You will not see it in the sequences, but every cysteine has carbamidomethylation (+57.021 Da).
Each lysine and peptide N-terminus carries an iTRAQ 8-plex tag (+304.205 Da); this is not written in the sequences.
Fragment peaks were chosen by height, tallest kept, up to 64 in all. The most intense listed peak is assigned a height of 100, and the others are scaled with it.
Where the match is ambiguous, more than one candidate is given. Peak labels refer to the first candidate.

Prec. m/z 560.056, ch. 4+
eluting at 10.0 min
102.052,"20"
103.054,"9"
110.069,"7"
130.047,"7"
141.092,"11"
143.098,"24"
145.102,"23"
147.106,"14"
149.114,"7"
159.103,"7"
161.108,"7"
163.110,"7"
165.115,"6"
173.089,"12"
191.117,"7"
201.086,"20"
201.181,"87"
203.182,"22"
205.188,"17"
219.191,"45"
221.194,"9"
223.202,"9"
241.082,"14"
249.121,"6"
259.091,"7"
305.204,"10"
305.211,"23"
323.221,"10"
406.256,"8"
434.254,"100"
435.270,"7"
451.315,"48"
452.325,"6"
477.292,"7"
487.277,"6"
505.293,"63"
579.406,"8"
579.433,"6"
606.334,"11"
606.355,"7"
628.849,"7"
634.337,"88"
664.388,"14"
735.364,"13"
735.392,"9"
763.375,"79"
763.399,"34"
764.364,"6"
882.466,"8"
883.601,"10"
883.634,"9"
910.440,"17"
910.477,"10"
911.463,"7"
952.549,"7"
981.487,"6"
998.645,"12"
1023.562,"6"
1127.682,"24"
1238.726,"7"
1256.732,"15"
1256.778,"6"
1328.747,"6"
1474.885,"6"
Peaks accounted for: int AE 201.086; int EE-H2O 241.082; int EE 259.091; cleaved tag 305.211; a1 406.256; b1 434.254; y1 451.315; a2 477.292; b2-H2O 487.277; b2 505.293; a3 606.334; b3 634.337; y6^2+ 664.388; b4 763.375; y2 883.634; b5 910.440; b6 981.487; y3 998.645; y4 1127.682; y5-H2O 1238.726; y5 1256.732
Plausible peptides:
  EAEEFAEEDKK	99%
Elemental formula: C77[13C]21H157N22[15N]3O33; Intensity explained: 51%; Backbone bonds with an ion: 10 of 10; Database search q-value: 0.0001; Neutral mass: 2236.195 Da

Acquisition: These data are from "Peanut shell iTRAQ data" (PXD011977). The biological material was derived from Arachis hypogaea. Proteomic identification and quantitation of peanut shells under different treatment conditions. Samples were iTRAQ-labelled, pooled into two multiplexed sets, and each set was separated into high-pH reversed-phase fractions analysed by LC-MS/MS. Conditions of this sample: run type: fraction series; material: shell; extract: high-pH reversed-phase peptide fraction; itraq channels: mixed treatment conditions. The digest was prepared with trypsin. Run on TripleTOF 5600.